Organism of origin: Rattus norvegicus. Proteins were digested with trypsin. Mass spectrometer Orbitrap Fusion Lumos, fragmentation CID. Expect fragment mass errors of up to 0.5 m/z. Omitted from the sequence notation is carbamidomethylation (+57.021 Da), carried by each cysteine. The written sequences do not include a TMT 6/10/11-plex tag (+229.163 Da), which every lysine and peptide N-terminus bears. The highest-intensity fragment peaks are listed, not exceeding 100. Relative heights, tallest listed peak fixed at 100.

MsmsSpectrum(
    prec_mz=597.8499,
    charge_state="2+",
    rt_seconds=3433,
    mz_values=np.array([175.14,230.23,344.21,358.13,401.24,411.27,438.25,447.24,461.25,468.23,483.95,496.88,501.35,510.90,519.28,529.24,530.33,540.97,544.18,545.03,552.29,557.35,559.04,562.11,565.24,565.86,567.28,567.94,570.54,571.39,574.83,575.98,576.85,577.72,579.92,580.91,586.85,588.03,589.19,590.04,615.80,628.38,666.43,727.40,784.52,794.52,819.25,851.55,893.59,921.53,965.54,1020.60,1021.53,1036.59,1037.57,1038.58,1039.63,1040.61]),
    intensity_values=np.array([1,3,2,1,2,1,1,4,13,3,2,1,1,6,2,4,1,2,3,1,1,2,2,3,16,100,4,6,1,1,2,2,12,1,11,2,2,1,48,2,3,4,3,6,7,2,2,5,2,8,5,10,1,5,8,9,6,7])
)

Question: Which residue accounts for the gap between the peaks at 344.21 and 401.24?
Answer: With a residue mass of 57.02, glycine (G) matches the gap of 57.03.

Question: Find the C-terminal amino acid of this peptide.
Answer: R (arginine).

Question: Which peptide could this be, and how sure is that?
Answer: NGQVVGHVR (prob. 0.99)

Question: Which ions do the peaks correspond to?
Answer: 468.23: y4+; 567.28: y5+; 666.43: y6+; 794.52: y7+; 851.55: y8+; 344.21: b1+; 401.24: b2+; 529.24: b3+; 628.38: b4+; 727.40: b5+; 784.52: b6+; 921.53: b7+; 461.25: b7++; 1020.60: b8+; 589.19: p-H2O++; 530.33: b3+ isotope; 1021.53: b8+ isotope

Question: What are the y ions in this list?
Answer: y4, y5, y6, y7 and y8.

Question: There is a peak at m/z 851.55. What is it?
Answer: The peak at m/z 851.55 is the ion y8+, which here means the last 8 residues (GQVVGHVR), charge 1+.

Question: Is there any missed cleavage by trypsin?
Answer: No missed cleavages.

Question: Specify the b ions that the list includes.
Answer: b1, b2, b3, b4, b5, b6, b7 and b8.